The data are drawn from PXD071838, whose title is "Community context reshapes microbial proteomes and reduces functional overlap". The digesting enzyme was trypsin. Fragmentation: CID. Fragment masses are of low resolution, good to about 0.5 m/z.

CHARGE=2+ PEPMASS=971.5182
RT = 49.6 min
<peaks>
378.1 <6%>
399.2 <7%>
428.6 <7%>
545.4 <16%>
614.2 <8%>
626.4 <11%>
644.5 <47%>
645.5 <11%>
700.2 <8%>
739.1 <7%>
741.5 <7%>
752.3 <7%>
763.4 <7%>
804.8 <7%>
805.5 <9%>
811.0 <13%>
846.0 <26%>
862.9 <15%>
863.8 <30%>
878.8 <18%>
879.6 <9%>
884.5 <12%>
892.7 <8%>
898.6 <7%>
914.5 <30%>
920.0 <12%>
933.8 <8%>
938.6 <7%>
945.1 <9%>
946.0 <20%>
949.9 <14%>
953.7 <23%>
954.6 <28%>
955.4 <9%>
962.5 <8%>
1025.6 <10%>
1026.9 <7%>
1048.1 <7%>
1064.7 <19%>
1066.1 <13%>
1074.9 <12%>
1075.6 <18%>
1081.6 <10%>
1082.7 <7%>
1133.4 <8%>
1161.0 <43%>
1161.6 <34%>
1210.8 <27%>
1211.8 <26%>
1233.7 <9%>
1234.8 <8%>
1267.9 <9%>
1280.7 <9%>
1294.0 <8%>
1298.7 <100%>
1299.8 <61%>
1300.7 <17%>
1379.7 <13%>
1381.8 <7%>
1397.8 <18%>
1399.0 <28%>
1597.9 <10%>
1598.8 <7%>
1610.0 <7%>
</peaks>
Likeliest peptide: DTSLKVPHGEYGIIVDAK 99%
Modified residues: none | Matched intensity: 49% | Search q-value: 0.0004 | Protein match: DNA-directed RNA polymerase subunit beta (rpoB, A0A1M5ZRY5) | Location: 896-913 | Taxon: Butyrivibrio fibrisolvens | Observed mass: 1941.022 Da
Peak assignments: y12 at 1298.7, y14++ at 763.4, y16++ at 863.8, y17++ at 914.5, b6 at 644.5, b7 at 741.5, b15 at 1610.0, b15++ at 805.5, b17++ at 898.6, y12-H2O at 1280.7, y15-H2O++ at 811.0, b4-H2O at 399.2, b6-H2O at 626.4, b11-NH3 at 1210.8, b5 or y5 at 545.4, y8 or b8 at 878.8, y10 or b10 at 1064.7, b13-H2O or y13-H2O at 1379.7, y13 or b13 at 1397.8, prec-H2O++ at 962.5, b6 M+1 at 645.5, b11-NH3 M+1 at 1211.8, y12 M+1 at 1299.8